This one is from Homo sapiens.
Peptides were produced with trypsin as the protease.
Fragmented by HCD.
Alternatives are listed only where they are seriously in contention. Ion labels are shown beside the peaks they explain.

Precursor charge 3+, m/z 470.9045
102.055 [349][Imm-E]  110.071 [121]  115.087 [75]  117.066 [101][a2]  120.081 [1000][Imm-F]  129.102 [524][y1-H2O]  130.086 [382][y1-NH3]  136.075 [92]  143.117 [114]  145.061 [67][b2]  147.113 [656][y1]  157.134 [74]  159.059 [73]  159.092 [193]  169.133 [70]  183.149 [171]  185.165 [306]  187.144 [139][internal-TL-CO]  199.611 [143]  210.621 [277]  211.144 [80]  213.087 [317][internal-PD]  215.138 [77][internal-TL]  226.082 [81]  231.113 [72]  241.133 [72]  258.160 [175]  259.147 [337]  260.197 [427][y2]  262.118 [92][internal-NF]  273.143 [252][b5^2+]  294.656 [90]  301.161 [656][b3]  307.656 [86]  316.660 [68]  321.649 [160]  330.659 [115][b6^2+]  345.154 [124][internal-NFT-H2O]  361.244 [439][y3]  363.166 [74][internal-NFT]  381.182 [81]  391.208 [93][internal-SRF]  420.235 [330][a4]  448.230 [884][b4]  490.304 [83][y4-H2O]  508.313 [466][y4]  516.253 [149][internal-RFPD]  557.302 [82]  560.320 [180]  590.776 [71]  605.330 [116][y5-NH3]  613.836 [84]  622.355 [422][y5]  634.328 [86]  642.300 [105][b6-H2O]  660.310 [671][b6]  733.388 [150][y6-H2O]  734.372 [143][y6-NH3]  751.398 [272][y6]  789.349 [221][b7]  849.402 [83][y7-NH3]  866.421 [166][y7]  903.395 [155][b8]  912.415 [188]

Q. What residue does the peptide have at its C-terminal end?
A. Lysine, K.

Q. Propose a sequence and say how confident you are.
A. GSRFPDENFTLK
Confidence in the match: very high

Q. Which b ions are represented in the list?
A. b2, b3, b4, b5, b6, b7 and b8.

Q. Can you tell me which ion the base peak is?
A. The ion observed at m/z 120.081 is Imm-F. It represents the immonium ion of phenylalanine.

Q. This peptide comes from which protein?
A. Peptidyl-prolyl cis-trans isomerase F, mitochondrial (PPIF, P30405), residues 122 to 133.

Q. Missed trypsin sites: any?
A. missed=1; after R3.